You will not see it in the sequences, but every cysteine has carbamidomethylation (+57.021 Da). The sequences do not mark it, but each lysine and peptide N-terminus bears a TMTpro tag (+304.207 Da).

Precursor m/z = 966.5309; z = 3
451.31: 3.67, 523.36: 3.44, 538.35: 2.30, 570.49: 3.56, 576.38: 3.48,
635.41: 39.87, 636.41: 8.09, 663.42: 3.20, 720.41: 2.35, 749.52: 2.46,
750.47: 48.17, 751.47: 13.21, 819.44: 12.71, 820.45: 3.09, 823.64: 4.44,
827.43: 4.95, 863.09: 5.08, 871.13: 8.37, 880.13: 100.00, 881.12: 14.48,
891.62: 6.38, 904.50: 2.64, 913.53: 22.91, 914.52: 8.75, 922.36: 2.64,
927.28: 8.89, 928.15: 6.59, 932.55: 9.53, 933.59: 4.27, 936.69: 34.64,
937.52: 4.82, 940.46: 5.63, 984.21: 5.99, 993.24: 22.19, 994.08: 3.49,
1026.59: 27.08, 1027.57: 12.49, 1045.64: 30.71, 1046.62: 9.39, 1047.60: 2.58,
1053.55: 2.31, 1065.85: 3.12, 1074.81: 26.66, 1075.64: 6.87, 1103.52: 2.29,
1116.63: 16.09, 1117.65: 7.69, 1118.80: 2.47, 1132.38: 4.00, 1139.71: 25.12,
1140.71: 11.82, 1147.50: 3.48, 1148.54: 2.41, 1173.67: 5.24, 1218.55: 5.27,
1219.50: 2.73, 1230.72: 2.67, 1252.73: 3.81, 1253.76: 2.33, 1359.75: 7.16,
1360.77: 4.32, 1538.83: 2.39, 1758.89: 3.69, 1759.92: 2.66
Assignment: GDVSGVLIAGGEN(deam)GNIILYDPSK - 0.85; or GDVSGVLIAGGENGN(deam)IILYDPSK - 0.10
PTMs: deamidation on N13
Chemical formula: C116[13C]14H211N27[15N]4O42
Share of listed intensity explained: 83%
Bonds covered: 18 of 22
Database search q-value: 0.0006
Taxon: Homo sapiens
Peak assignments for the leading candidate: y1+ at 451.31, y2+ at 538.35, y3+ at 635.41, y4+ at 750.47, y5+ at 913.53, y6+ at 1026.59, y7+ at 1139.71, y7++ at 570.49, y8+ at 1252.73, y11+ at 1538.83, y13++ at 863.09, y14++ at 891.62, y15++ at 927.28, b3+ at 576.38, b4+ at 663.42, b5+ at 720.41, b6+ at 819.44, b7+ at 932.55, b8+ at 1045.64, b9+ at 1116.63, b10+ at 1173.67, b11+ at 1230.72, b12+ at 1359.75, b15++ at 823.64, b16+ at 1758.89, b16++ at 880.13, b17++ at 936.69, b18++ at 993.24, b19++ at 1074.81, b16-H2O++ at 871.13, y3+ M+1 at 636.41, y4+ M+1 at 751.47, b6+ M+1 at 820.45, b7+ M+1 at 933.59, b8+ M+1 at 1046.62, b9+ M+1 at 1117.65, y7+ M+1 at 1140.71, y8+ M+1 at 1253.76, b12+ M+1 at 1360.77, b16+ M+1 at 1759.92

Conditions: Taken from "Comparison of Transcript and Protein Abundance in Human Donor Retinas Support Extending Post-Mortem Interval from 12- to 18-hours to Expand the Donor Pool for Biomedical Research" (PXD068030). Source organism: Homo sapiens. Experimental condition: material: retina (macular punch inferior to fovea); mixed in multiplex: post-mortem interval 12 h and 18 h, 7 donors; fraction: high pH fraction 27% acetonitrile. Proteins were proteolysed with trypsin. Acquired on Orbitrap Eclipse with CID. The fragment scans are low resolution (about ±0.5 m/z).